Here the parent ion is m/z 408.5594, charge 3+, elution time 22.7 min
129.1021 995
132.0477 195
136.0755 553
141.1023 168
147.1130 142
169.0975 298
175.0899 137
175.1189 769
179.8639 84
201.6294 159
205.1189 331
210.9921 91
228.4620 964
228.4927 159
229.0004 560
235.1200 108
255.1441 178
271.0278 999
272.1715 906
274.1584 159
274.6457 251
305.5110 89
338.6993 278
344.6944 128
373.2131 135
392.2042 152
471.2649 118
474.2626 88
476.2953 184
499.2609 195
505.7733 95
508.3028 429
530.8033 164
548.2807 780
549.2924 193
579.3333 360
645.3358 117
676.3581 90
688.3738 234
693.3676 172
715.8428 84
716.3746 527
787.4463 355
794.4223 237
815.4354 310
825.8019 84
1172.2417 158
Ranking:
#1 YLRDPAVHPR - 0.99
Formula: C55H86N18O14 | Precursor mass error: -0.6 ppm | Bond coverage: 8 of 9 | Protein: Nucleoporin NUP188 (NUP188, Q5SRE5) | Location: 1669-1678 | Order not shown by the fragments: R3-D4
Peaks accounted for: 136.0755 is imm(Y), 141.1023 is internal PA-CO, 169.0975 is internal PA, 175.1189 is y1, 205.1189 is y3²⁺, 235.1200 is internal HP, 255.1441 is y2-NH3, 272.1715 is y2, 274.6457 is b4²⁺, 338.6993 is y6²⁺, 392.2042 is y3-NH3, 474.2626 is y8²⁺, 508.3028 is y4, 530.8033 is y9²⁺, 548.2807 is b4, 579.3333 is y5, 645.3358 is b5, 688.3738 is a6, 716.3746 is b6, 787.4463 is a7, 815.4354 is b7

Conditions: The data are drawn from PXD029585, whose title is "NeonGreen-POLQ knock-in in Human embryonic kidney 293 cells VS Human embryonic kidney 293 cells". Biological source: Homo sapiens. Sample details: strain: HEK-293T; material: nuclear extract; extract: mNeonGreen-Trap immunoprecipitation. Proteins were cut into peptides with trypsin. Acquisition: HCD on Orbitrap Exploris 480.